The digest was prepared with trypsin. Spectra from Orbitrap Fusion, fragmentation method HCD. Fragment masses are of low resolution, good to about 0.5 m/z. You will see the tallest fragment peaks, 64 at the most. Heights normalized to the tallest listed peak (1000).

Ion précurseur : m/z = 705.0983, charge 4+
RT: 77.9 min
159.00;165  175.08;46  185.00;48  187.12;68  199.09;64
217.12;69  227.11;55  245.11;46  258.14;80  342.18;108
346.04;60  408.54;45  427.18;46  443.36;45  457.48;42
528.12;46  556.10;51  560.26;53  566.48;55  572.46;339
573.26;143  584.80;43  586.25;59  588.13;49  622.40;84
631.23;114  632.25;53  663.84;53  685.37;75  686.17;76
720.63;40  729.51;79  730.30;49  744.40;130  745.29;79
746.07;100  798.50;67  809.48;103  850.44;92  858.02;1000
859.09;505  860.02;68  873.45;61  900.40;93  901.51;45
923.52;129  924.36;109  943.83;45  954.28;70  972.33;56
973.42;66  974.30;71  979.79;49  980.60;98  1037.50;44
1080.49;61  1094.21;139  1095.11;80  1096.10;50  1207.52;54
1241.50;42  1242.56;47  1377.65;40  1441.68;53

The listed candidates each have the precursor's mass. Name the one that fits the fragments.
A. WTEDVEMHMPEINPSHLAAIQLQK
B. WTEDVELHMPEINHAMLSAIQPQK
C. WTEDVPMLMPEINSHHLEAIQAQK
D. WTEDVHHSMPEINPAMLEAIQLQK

Choose C, WTEDVPMLMPEINSHHLEAIQAQK.

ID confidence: very high, 99%
Matched peaks: y15^2 = 858.02, y15^3 = 572.46, imm(W) = 159.00, y19^2 = 1094.21, b19^3 = 744.40, y16^2 = 923.52, b5 = 631.23, y14^2 = 809.48, y8 = 900.40, y2-17 = 258.14, b8-18 = 954.28, b18^2 = 1080.49, y3 = 346.04, b8 = 972.33, b5 M+1 = 632.25, y8 M+1 = 901.51, y9 = 1037.50